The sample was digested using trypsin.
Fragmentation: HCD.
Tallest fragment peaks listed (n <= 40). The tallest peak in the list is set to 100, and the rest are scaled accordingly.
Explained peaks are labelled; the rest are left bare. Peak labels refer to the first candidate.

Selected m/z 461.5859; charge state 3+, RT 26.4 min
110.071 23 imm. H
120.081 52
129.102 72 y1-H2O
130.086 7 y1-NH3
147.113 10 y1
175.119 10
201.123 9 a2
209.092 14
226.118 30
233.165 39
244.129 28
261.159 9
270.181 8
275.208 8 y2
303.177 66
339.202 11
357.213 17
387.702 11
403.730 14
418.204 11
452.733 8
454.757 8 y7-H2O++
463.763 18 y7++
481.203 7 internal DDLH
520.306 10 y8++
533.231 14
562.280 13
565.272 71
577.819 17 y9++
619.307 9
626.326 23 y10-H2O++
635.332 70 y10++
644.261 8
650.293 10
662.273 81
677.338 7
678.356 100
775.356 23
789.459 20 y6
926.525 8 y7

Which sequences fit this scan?
LDDLHTLYHKK
Conf.: very high

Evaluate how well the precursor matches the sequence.
We calculate m/z 461.5857, so the error is +0.3 ppm.